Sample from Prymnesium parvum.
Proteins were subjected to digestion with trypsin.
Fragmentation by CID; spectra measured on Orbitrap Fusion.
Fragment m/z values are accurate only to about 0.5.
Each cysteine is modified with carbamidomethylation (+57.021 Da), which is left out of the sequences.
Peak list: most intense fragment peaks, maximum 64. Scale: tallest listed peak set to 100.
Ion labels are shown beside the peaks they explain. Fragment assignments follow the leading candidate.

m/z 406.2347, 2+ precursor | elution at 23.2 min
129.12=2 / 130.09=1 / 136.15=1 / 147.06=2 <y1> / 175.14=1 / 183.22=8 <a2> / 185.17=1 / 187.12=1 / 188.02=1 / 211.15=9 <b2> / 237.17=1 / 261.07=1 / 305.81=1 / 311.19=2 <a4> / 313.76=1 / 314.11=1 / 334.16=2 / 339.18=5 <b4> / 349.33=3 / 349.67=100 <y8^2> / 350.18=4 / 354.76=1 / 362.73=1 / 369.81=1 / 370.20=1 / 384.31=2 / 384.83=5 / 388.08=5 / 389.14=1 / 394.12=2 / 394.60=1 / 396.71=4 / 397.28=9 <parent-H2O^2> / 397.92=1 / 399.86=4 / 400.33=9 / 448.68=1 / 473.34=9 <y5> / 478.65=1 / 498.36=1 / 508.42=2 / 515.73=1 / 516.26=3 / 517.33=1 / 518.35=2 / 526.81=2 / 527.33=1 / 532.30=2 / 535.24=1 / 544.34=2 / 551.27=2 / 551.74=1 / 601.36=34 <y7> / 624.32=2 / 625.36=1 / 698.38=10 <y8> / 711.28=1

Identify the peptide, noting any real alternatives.
LPGAPAGTK (confidence 99%)

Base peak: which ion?
The peak at m/z 349.67 is y8^2: the last 8 residues (PGAPAGTK), charge 2+.

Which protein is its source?
Acyl-CoA dehydrogenase (AB1Y20_015224, A0AB34JW50), residues 240 to 248.

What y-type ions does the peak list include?
y1, y5, y7 and y8.

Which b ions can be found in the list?
b2 and b4.